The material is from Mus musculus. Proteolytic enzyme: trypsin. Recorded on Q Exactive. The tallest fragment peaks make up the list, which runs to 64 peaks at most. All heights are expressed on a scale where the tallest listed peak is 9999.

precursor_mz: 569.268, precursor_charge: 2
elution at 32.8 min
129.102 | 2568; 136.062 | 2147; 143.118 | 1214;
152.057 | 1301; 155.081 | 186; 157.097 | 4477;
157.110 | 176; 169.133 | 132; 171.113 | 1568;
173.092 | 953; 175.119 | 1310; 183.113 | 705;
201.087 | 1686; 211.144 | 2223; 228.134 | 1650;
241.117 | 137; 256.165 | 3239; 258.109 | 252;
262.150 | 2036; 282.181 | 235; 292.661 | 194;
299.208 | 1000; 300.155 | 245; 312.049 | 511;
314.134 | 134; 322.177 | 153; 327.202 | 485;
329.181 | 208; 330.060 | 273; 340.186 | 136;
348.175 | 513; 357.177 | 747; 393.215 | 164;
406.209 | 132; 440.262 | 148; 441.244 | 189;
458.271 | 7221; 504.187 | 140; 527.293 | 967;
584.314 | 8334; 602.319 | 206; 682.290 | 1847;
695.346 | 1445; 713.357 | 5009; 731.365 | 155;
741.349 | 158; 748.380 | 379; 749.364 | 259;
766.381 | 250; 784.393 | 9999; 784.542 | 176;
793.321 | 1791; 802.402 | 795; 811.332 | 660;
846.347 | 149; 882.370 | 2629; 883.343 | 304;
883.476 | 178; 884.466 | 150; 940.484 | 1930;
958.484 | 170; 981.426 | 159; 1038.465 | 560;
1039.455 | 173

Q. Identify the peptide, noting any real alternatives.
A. VGVAEGS(ph)PVSR
How sure: very high

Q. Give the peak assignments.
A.
784.39 y8-H3PO4
584.31 y6-H3PO4
458.27 y4
713.36 y7-H3PO4
157.10 b2
256.17 b3
882.37 y8
129.10 a2
262.15 y2
940.48 y10-H3PO4
682.29 y6
793.32 y7-H2O
201.09 internal AE
228.13 internal GVA
171.11 internal VA
175.12 y1
143.12 internal VA-CO
299.21 a4
527.29 y5-H3PO4
173.09 internal AE-CO
357.18 internal GVAE
811.33 y7
1038.47 y10
327.20 b4
258.11 internal AEG
300.16 internal VAE
292.66 y6-H3PO4^2+
441.24 y4-NH3
157.11 y1-H2O
440.26 y4-H2O

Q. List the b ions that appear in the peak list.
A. b2, b3 and b4.

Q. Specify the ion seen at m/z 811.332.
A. The signal at m/z 811.332 corresponds to y7, namely the last 7 residues (EGSPVSR), charge 1+.